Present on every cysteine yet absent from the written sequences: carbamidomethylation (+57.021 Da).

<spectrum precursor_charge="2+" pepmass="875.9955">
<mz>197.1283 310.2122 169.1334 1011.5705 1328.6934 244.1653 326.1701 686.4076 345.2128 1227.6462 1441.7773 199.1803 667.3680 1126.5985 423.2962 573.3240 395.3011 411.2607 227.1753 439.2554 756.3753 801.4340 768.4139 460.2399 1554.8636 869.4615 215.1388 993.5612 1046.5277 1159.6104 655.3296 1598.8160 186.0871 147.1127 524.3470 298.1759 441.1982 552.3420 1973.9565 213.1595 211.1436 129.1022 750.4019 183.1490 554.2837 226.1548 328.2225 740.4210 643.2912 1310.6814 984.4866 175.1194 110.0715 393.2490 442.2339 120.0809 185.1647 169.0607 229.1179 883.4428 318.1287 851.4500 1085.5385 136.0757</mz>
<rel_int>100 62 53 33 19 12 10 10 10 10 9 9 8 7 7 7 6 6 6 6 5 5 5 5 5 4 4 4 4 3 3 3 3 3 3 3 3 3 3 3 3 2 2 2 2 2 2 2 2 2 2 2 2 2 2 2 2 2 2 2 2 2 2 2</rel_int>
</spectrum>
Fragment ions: 147.1127 (y1) | 244.1653 (y2) | 345.2128 (y3) | 460.2399 (y4) | 573.3240 (y5) | 686.4076 (y6) | 801.4340 (y7) | 1011.5705 (y9) | 1126.5985 (y10) | 1227.6462 (y11) | 1328.6934 (y12) | 1441.7773 (y13) | 1554.8636 (y14) | 197.1283 (b2) | 310.2122 (b3) | 423.2962 (b4) | 524.3470 (b5) | 740.4210 (b7) | 129.1022 (y1-H2O) | 226.1548 (y2-H2O) | 442.2339 (y4-H2O) | 993.5612 (y9-H2O) | 1310.6814 (y12-H2O) | 169.1334 (a2) | 395.3011 (a4) | 183.1490 (PI-CO internal) | 185.1647 (VI-CO internal) | 199.1803 (II-CO internal) | 211.1436 (PI internal) | 213.1595 (VI internal) | 215.1388 (IT internal) | 227.1753 (II internal) | 229.1179 (ID internal) | 318.1287 (TTD internal) | 326.1701 (DPI internal) | 328.2225 (IIT internal) | 439.2554 (PIDI internal) | 441.1982 (DPID internal) | 552.3420 (PIDIL internal) | 667.3680 (PIDILD internal)
Best hit: PVIITTDPIDILDTPK, probability 0.99
Mods: none
Monoisotopic mass: 1749.9764 Da
Residues the ladder does not order: P1-V2, P8-I9

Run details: The study's record names Spodoptera frugiperda and Trichoplusia ni. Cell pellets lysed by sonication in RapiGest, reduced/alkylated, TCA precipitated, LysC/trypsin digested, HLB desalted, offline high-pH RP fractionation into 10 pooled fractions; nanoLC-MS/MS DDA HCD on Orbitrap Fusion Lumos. Experimental condition: strain: Sf21; material: cells; extract: tryptic peptides, high pH reversed-phase prefractionated; method: MaxQuant Andromeda peak list, HCD FTMS. Proteins were proteolysed with trypsin. Fragments with a clear isotope pattern were recalculated as singly charged ions.